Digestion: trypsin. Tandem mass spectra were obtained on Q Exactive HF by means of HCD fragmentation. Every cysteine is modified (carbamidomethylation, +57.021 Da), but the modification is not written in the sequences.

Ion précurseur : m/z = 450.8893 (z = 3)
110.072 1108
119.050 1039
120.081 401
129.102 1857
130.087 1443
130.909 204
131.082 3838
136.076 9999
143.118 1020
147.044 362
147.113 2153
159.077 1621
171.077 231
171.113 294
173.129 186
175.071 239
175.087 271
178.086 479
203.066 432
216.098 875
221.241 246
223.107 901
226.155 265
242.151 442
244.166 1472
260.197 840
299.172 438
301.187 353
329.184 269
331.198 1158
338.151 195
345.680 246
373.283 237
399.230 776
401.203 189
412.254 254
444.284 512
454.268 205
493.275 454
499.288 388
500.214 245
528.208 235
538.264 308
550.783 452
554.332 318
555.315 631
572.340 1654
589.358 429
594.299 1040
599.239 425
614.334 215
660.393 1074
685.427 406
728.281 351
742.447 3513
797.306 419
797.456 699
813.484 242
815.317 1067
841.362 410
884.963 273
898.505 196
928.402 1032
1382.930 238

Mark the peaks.
immonium H (110.072); y1-H2O (129.102); y1-NH3 (130.087); internal AS-CO (131.082); immonium Y (136.076); y1 (147.113); internal AS (159.077); internal SD-CO (175.071); internal SD (203.066); a2 (223.107); y2 (260.197); y9 3+ (329.184); y3 (373.283); y7 2+ (399.230); internal ASEI (401.203); y9 2+ (493.275); y10 2+ (550.783); y5 (589.358); y11 2+ (594.299); y6 (660.393); y7 (797.456); y8 (898.505)

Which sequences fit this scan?
YSDSTHASEILK, probability 99%